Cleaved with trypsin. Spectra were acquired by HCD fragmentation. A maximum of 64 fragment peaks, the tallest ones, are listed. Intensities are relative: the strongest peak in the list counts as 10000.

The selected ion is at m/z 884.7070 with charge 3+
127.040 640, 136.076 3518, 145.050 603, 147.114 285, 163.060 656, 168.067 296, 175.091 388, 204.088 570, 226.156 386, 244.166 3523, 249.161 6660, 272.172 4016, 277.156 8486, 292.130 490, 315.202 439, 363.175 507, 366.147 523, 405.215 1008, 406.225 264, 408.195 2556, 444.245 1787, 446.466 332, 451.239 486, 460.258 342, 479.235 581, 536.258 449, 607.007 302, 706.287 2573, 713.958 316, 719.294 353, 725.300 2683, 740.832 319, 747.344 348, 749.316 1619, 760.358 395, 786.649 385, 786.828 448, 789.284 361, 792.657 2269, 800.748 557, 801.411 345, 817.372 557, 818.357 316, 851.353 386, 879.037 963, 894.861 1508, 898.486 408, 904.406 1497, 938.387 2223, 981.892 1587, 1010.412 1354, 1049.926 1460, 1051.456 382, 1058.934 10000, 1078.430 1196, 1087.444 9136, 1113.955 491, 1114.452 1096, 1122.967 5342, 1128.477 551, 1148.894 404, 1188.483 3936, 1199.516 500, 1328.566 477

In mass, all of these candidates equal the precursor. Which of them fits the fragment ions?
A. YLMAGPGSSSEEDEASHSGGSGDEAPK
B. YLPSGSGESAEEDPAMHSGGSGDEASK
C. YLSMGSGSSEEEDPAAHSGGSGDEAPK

A: YLMAGPGSSSEEDEASHSGGSGDEAPK. b and y ion matches: 24 for A, 3 for B and 9 for C.

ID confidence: very strong
Assignments:
mz,ion
136.076,immonium Y
147.114,y1
226.156,y2-H2O
244.166,y2
249.161,a2
277.156,b2
315.202,y3
408.195,b3
444.245,y4
451.239,a4
479.235,b4
536.258,b5
760.358,y8
786.828,y16++
792.657,y25+++
817.372,y9
851.353,y17++
879.037,precursor-NH3+++
894.861,y18++
904.406,y10
938.387,y19++
981.892,y20++
1010.412,y21++
1049.926,y22-H2O++
1058.934,y22++
1078.430,y23-H2O++
1087.444,y23++
1113.955,y24-H2O++
1114.452,y24-NH3++
1122.967,y24++
1128.477,y12
1188.483,y25++
1199.516,y13
1328.566,y14